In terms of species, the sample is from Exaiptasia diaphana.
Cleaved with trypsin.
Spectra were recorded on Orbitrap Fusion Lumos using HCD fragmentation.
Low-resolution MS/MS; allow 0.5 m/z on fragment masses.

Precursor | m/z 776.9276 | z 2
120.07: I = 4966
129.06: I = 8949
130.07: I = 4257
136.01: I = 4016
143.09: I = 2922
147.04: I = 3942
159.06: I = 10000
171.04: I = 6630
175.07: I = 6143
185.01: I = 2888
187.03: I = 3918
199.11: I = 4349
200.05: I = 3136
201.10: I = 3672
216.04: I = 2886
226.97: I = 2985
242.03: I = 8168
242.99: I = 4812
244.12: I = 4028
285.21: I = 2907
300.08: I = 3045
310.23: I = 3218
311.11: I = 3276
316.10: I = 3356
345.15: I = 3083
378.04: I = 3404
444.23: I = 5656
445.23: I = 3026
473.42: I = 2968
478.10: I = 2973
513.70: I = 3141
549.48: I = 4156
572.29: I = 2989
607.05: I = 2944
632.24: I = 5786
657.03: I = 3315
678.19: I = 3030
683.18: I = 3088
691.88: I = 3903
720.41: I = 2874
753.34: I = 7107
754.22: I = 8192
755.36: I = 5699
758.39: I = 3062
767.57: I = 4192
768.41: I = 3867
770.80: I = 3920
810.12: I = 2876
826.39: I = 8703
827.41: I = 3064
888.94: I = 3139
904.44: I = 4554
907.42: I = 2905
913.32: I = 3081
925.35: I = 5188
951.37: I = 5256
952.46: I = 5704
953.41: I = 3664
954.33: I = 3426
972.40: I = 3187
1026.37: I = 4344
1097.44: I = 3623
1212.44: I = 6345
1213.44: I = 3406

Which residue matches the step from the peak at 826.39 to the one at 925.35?
Peak-to-peak difference 98.96; matches valine (V), residue mass 99.07.

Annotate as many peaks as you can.
ion	m/z
a2	143.09
b2	171.04
y1	175.07
b3	242.03
y9^2+	513.70
y10^2+	549.48
y11^2+	607.05
y6	632.24
y13^2+	691.88
y14^2+	720.41
prec-18^2+	767.57
y7	826.39
y7 isotope	827.41
y8-18	907.42
y8	925.35
y9	1026.37
y10	1097.44
y11	1212.44
y11 isotope	1213.44

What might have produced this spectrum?
LGAVDATVH[Carbamidomethyl]TVLGSR (highly likely)

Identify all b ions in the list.
b2 and b3.

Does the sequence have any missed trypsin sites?
No, none.